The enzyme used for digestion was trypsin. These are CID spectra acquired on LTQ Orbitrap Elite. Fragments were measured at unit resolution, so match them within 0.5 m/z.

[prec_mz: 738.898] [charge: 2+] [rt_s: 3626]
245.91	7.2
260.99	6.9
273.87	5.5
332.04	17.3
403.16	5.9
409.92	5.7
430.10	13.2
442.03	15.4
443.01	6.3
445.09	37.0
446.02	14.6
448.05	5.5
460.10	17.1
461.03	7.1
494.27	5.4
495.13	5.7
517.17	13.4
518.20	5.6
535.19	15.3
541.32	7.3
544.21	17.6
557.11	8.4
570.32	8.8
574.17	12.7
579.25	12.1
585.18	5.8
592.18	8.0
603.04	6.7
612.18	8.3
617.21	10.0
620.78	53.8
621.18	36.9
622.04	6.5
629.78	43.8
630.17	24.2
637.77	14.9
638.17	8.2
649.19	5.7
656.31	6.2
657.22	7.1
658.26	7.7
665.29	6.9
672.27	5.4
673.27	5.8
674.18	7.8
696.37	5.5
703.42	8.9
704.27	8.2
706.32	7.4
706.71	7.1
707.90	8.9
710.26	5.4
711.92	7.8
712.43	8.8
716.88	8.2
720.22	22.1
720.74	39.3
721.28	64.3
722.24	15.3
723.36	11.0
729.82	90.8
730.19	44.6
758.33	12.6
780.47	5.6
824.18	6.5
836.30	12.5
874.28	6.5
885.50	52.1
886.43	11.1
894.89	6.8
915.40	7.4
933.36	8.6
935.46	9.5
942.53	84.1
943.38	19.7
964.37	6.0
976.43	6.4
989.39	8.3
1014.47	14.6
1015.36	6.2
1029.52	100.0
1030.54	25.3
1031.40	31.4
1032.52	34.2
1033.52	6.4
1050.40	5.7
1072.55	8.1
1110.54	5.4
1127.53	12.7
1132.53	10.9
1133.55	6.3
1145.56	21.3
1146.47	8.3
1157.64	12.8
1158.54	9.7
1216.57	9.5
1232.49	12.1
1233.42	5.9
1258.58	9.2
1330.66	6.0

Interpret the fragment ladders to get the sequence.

Neutral mass 1475.781 Da (precursor m/z 738.898, 2+).

Reading from the C-terminal end, the y series starts at water plus a proton (19.018):
y2 260.99: +241.97 = tentatively E + L/I, or K/Q + N, order unknown
y3 332.04: +71.05 = A
y4 445.09: +113.05 = L/I
y5 544.21: +99.12 = V
y? 885.50: +341.29 = unidentified residues
y? 942.53: +57.03 = G
y? 1029.52: +86.99 = S
y? 1157.64: +128.12 = K/Q
y? 1258.58: +100.94 = T
From: last y ion; to: whole peptide (MH+); difference: 218.21 = tentatively A + F, or A + M(+15.99), or M + S, order unknown

The b series is read from the N-terminus and starts from a proton (1.007):
b? 448.05: +447.04 = unidentified residues
b? 535.19: +87.14 = S
b? 592.18: +56.99 = G
b? 933.36: +341.18 = unidentified residues
b? 1032.52: +99.16 = V
b? 1145.56: +113.04 = L/I
b? 1216.57: +71.01 = A
b? 1330.66: +114.09 = N
Delta mass, final b ion to full peptide (MH+ minus water): 128.12 = K/Q

These steps get as far as <gap 218.21>T(K/Q)SG<gap 341.18>VLAN(K/Q), leaving the gaps open. Mass does not tell L from I, so L stands for either.

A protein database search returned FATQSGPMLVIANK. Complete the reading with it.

- FA: calculated 218.106, observed 218.21
- PML: calculated 341.177, observed 341.18
Whole peptide: calculated 1475.781 Da, measured 1475.781.

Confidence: 0.99
Assignments: 260.99 (y(2) +NK), 332.04 (y(3) +A), 445.09 (y(4) +I), 544.21 (y(5) +V), 885.50 (y(8) +PML), 942.53 (y(9) +G), 1029.52 (y(10) +S), 1157.64 (y(11) +Q), 579.25 (y(11)++), 1258.58 (y(12) +T), 629.78 (y(12)++), 665.29 (y(13)++ +A), 448.05 (b(4)), 535.19 (b(5) +S), 592.18 (b(6) +G), 933.36 (b(9) +PML), 1032.52 (b(10) +V), 1145.56 (b(11) +I), 1216.57 (b(12) +A), 1330.66 (b(13) +N), 430.10 (b(4)-H2O), 517.17 (b(5)-H2O), 574.17 (b(6)-H2O), 672.27 (b(7)-NH3), 915.40 (b(9)-H2O), 1014.47 (b(10)-H2O), 1127.53 (b(11)-H2O), 729.82 (p-H2O++), 446.02 (y(4) M+1), 886.43 (y(8) M+1), 943.38 (y(9) M+1), 1030.54 (y(10) M+1), 1033.52 (b(10) M+1), 1146.47 (b(11) M+1), 1158.54 (y(11) M+1)